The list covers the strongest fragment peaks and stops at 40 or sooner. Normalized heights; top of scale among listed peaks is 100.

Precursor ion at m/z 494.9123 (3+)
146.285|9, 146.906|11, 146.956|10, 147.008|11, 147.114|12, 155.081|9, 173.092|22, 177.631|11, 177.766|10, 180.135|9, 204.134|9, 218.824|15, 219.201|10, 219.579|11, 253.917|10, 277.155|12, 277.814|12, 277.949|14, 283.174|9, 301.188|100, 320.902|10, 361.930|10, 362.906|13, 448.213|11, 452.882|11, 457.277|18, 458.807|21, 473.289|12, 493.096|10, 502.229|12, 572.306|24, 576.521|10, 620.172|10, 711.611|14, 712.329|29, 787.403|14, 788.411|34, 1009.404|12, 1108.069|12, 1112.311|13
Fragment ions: 147.114 y1; 204.134 y2; 301.188 y3; 457.277 y5; 572.306 y6; 712.329 b8
Rank 1: GEKGEPGGAGADGVPGK (confidence 90%)
Molecular formula: C61H99N19O24 | Error: +2.7 ppm | Matched intensity: 31% | Cleavages seen: 6 of 16 | Measured neutral mass: 1481.715 Da

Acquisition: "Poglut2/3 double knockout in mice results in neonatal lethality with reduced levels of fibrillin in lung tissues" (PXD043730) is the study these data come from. Organism(s): Mus musculus. Conditioned serum-free medium (acetone precipitated) or decellularized ECM (urea scraped); reduced with TCEP, alkylated with iodoacetamide, trypsin digested, C18 ZipTip desalted; nanoLC C18 90 min gradient, Q Exactive Plus, positive mode, top-10 HCD DDA. Peptides were produced with trypsin as the protease. Precursor fragmentation: HCD.